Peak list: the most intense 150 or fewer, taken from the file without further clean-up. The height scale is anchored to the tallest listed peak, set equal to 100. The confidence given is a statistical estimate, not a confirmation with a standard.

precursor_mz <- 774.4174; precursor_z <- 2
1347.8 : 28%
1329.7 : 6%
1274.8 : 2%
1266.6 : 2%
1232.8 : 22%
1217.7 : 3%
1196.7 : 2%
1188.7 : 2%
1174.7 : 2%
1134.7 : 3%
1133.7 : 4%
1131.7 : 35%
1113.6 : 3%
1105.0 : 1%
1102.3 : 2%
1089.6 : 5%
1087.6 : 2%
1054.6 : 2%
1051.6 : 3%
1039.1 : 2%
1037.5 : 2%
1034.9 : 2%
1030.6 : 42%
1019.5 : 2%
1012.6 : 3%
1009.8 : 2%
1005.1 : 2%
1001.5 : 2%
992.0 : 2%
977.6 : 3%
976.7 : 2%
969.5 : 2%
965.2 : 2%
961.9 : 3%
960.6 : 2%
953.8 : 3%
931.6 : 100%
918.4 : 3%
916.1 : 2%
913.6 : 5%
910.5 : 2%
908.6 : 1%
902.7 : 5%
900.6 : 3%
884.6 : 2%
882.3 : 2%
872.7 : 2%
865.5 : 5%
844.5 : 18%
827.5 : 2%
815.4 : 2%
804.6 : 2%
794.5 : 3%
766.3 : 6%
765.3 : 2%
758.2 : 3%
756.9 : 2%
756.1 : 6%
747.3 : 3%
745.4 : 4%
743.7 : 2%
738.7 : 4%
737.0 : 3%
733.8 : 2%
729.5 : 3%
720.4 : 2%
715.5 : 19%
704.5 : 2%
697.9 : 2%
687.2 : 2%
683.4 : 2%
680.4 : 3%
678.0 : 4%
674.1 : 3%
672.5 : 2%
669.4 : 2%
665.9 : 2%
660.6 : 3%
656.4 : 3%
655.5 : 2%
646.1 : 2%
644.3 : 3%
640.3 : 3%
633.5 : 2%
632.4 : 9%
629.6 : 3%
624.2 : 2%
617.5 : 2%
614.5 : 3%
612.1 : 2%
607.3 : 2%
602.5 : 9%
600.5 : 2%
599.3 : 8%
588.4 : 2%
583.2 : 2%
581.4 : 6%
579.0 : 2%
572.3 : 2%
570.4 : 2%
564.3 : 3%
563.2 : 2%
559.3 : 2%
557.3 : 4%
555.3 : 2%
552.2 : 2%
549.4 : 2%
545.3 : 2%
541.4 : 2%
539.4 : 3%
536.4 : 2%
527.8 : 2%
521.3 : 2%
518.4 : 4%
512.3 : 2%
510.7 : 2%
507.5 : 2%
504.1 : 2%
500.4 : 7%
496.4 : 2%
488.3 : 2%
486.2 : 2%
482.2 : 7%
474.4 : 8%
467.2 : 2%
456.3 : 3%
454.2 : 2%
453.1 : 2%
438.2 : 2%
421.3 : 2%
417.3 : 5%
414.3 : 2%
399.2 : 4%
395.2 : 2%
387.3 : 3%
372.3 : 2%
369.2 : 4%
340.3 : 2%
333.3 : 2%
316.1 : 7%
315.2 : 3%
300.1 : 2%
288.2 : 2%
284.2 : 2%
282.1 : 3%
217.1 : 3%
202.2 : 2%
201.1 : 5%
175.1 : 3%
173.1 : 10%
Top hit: SLDTTVSELQSVIR
Estimated probability: 0.99
Mods: none | Formula: C65H114N18O25 | Neutral mass: 1546.820 Da
Ion assignments: a2 (173.1); y1 (175.1); b2 (201.1); b3 (316.1); y3 (387.3); b4-H2O (399.2); y4 (474.4); b5 (518.4); b6-H2O (599.3); b6-H2O isotope (600.5); y5 (602.5); y6 (715.5); y7 (844.5); y8-H2O (913.6); y8 (931.6); y9-H2O (1012.6); y9 (1030.6); y10 (1131.7); y11 (1232.8); y12-H2O (1329.7); y12 (1347.8)

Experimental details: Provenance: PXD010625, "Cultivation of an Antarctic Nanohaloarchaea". Sample conditions: run type: fraction series; organism: Candidatus Nanohaloarchaeum antarcticus with Halorubrum lacusprofundi (enrichment co-culture); material: cells (whole cell protein extract); extract: SDS-PAGE gel slice, in-gel trypsin digest; fraction: gel slice 95-175 kDa. The proteins had been digested by trypsin. MS used: Orbitrap Fusion Lumos. Fragment m/z values are accurate only to about 0.5.